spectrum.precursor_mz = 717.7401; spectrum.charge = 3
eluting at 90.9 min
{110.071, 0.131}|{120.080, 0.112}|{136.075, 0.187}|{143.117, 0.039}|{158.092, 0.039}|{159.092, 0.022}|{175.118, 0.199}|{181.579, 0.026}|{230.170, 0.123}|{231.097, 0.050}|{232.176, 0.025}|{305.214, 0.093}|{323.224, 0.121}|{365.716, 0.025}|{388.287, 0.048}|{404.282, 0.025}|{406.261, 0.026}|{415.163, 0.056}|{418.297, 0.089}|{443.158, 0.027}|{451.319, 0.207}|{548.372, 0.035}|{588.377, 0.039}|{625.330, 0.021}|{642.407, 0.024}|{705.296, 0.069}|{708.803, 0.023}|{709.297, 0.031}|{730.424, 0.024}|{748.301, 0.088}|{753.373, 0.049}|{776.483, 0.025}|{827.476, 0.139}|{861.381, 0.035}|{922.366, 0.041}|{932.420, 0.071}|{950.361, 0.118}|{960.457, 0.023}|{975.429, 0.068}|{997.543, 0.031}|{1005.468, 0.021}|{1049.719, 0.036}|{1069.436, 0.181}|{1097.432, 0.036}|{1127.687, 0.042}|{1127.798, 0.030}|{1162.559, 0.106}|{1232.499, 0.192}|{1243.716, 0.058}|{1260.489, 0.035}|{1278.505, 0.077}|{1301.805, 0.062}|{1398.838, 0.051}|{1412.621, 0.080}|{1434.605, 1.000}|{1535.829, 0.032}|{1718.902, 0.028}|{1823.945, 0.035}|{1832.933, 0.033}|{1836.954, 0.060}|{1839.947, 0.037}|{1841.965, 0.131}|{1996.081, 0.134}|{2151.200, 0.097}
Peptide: (+304.21)-GFEDDRIEALLHK(+304.21) (0.90)
Modifications: a TMTpro tag on the N-terminus and a TMTpro tag on K13; Precursor error: +0.2 ppm; Explained intensity: 15%; Bonds covered: 4 of 12; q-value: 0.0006; Protein match: Presequence protease, mitochondrial (Pitrm1, Q8K411)
Peak annotations:
{110.071, 0.131} <imm H>|{120.080, 0.112} <imm F>|{136.075, 0.187} <unknown>|{143.117, 0.039} <unknown>|{158.092, 0.039} <unknown>|{159.092, 0.022} <unknown>|{175.118, 0.199} <unknown>|{181.579, 0.026} <unknown>|{230.170, 0.123} <unknown>|{231.097, 0.050} <unknown>|{232.176, 0.025} <unknown>|{305.214, 0.093} <intact tag>|{323.224, 0.121} <unknown>|{365.716, 0.025} <unknown>|{388.287, 0.048} <unknown>|{404.282, 0.025} <unknown>|{406.261, 0.026} <unknown>|{415.163, 0.056} <unknown>|{418.297, 0.089} <unknown>|{443.158, 0.027} <unknown>|{451.319, 0.207} <y_1>|{548.372, 0.035} <unknown>|{588.377, 0.039} <y_2>|{625.330, 0.021} <unknown>|{642.407, 0.024} <y_8²⁺>|{705.296, 0.069} <unknown>|{708.803, 0.023} <unknown>|{709.297, 0.031} <unknown>|{730.424, 0.024} <unknown>|{748.301, 0.088} <unknown>|{753.373, 0.049} <b_4>|{776.483, 0.025} <unknown>|{827.476, 0.139} <unknown>|{861.381, 0.035} <unknown>|{922.366, 0.041} <unknown>|{932.420, 0.071} <unknown>|{950.361, 0.118} <unknown>|{960.457, 0.023} <unknown>|{975.429, 0.068} <unknown>|{997.543, 0.031} <unknown>|{1005.468, 0.021} <unknown>|{1049.719, 0.036} <unknown>|{1069.436, 0.181} <unknown>|{1097.432, 0.036} <unknown>|{1127.687, 0.042} <unknown>|{1127.798, 0.030} <unknown>|{1162.559, 0.106} <unknown>|{1232.499, 0.192} <unknown>|{1243.716, 0.058} <unknown>|{1260.489, 0.035} <unknown>|{1278.505, 0.077} <unknown>|{1301.805, 0.062} <unknown>|{1398.838, 0.051} <y_9>|{1412.621, 0.080} <unknown>|{1434.605, 1.000} <unknown>|{1535.829, 0.032} <unknown>|{1718.902, 0.028} <unknown>|{1823.945, 0.035} <unknown>|{1832.933, 0.033} <unknown>|{1836.954, 0.060} <unknown>|{1839.947, 0.037} <unknown>|{1841.965, 0.131} <unknown>|{1996.081, 0.134} <unknown>|{2151.200, 0.097} <p>

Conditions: Sample species: Mus musculus. Sample conditions: material: chondrocytes; extract: total protein (unenriched); fraction: 03. The proteins underwent trypsin digestion. The mass spectrometer was Orbitrap Fusion Lumos.